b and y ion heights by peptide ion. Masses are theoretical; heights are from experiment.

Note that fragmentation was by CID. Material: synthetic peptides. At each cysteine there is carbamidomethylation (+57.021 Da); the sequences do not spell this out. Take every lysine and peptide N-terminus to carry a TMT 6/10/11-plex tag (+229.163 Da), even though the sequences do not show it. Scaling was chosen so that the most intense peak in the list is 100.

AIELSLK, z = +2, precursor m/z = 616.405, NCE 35
```
301.207 ... 63 <b1>
376.276 ... 56 <y1>
414.291 ... 49 <b2>
489.360 ... 34 <y2>
543.334 ... 100 <b3>
576.392 ... 77 <y3>
656.418 ... 46 <b4>
689.476 ... 84 <y4>
743.450 ... 34 <b5>
818.518 ... 80 <y5>
856.534 ... 16 <b6>
931.603 ... 63 <y6>
```

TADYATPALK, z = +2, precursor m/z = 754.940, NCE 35
```
331.218 ... 9 <b1>
376.276 ... 23 <y1>
402.255 ... 8 <b2>
489.360 ... 14 <y2>
517.282 ... 100 <b3>
560.397 ... 4 <y3>
657.450 ... 79 <y4>
680.345 ... 32 <b4>
758.497 ... 14 <y5>
829.534 ... 19 <y6>
852.430 ... 40 <b6>
949.483 ... 2 <b7>
992.598 ... 70 <y7>
1020.520 ... 8 <b8>
1107.625 ... 9 <y8>
1133.604 ... 11 <b9>
1178.662 ... 9 <y9>
```

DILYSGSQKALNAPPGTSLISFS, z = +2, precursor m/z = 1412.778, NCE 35
```
458.281 ... 2 <b2>
571.365 ... 5 <b3>
734.429 ... 6 <b4>
817.980 ... 2 <b11^2>
821.461 ... 4 <b5>
866.496 ... 1 <y15^2>
875.001 ... 10 <b12^2>
878.482 ... 2 <b6>
908.472 ... 5 <y9>
910.520 ... 22 <b13^2>
959.046 ... 7 <b14^2>
965.514 ... 2 <b7>
1005.525 ... 75 <y10>
1007.572 ... 4 <b15^2>
1036.083 ... 2 <b16^2>
1076.562 ... 5 <y11>
1086.607 ... 11 <b17^2>
1093.573 ... 3 <b8>
1130.123 ... 8 <b18^2>
1186.665 ... 21 <b19^2>
1190.605 ... 1 <y12>
1243.207 ... 36 <b20^2>
1286.723 ... 11 <b21^2>
1303.689 ... 1 <y13>
1360.257 ... 4 <b22^2>
1450.831 ... 10 <b9>
1521.868 ... 15 <b10>
1634.952 ... 20 <b11>
1731.984 ... 3 <y15>
1748.995 ... 37 <b12>
1820.032 ... 100 <b13>
1917.085 ... 3 <b14>
```